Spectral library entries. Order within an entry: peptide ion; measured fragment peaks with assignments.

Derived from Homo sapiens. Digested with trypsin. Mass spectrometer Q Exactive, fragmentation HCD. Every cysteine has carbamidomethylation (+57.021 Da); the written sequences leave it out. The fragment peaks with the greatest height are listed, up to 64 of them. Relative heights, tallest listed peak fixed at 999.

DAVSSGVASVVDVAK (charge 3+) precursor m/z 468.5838
129.102 / 215 "y1-H2O"
131.081 / 77
141.066 / 115
143.118 / 61 "internal-AV-CO"
147.076 / 62 "internal-SS-CO"
147.112 / 152 "y1"
157.097 / 46 "internal-GV"
159.076 / 832 "a2"
159.112 / 370 "y3++"
169.097 / 49 "internal-VS-H2O"
171.112 / 60 "internal-AV"
171.149 / 53
175.071 / 62 "internal-SS"
187.071 / 566 "b2"
187.107 / 282 "internal-VS"
200.139 / 44 "y2-H2O"
214.082 / 159 "internal-SSG-H2O"
215.102 / 88 "internal-VD"
218.150 / 302 "y2"
232.092 / 113 "internal-SSG"
240.134 / 150
241.118 / 80
244.129 / 61 "internal-SGV"
258.144 / 102 "a3"
286.139 / 220 "b3"
303.166 / 152
313.114 / 54
313.150 / 71
314.170 / 205 "internal-VVD"
317.218 / 272 "y3"
331.160 / 123 "internal-VSSG"
355.160 / 65 "b4-H2O"
373.171 / 77 "b4"
383.192 / 66
384.186 / 56
385.208 / 83 "internal-VDVA"
400.145 / 92
401.203 / 134 "internal-SVVD"
402.198 / 84
412.181 / 83
418.156 / 47
432.244 / 401 "y4"
454.228 / 76
471.219 / 53
472.238 / 86
481.203 / 102
482.260 / 54
489.229 / 63 "a6"
499.213 / 240 "b6-H2O"
500.270 / 57
517.224 / 233 "b6"
531.312 / 999 "y5"
553.297 / 62
571.310 / 44
588.300 / 59 "a7"
598.280 / 54 "b7-H2O"
616.291 / 126 "b7"
630.380 / 400 "y6"
717.412 / 743 "y7"
770.439 / 168 "y8-H2O"
788.449 / 629 "y8"
926.527 / 48 "y10-H2O"
944.540 / 98 "y10"
1031.568 / 64 "y11"
Assignment confidence: almost certain

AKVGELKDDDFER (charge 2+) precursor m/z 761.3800
110.071 / 260
129.102 / 881
130.086 / 60
135.947 / 44
147.112 / 101
175.119 / 231 "y1"
183.149 / 35
200.139 / 386 "b2"
235.119 / 166
239.114 / 58
242.186 / 38 "internal-LK"
249.098 / 36
256.165 / 141
258.144 / 43
261.155 / 41
267.108 / 118
281.197 / 132 "b3-H2O"
286.139 / 99 "internal-VGE"
299.207 / 232 "b3"
313.187 / 60
362.182 / 42
388.255 / 51
399.223 / 51 "internal-VGEL"
414.235 / 38 "internal-KVGE"
442.228 / 50
451.229 / 328 "y3"
462.706 / 60 "y7++"
485.272 / 81 "b5"
519.249 / 73 "y8++"
527.318 / 38
555.315 / 36
566.255 / 218 "y4"
598.355 / 95 "b6"
612.279 / 303 "y10++"
661.812 / 701 "y11++"
681.281 / 229 "y5"
692.306 / 91
707.373 / 98
725.860 / 193 "y12++"
726.449 / 64 "b7"
751.832 / 259
752.324 / 42
752.390 / 71
752.871 / 89 "parent-NH3++"
796.308 / 413 "y6"
798.411 / 100
841.475 / 49 "b8"
924.403 / 478 "y7"
956.501 / 65 "b9"
1037.487 / 477 "y8"
1071.528 / 134 "b10"
1141.484 / 38
1148.514 / 47 "y9-H2O"
1166.529 / 163 "y9"
1205.542 / 37 "y10-H2O"
1206.528 / 46 "y10-NH3"
1223.550 / 999 "y10"
1254.570 / 75
1275.505 / 39
1285.559 / 44
1286.556 / 76
1322.620 / 456 "y11"
1347.641 / 76 "b12"
1383.615 / 74
Assignment confidence: almost certain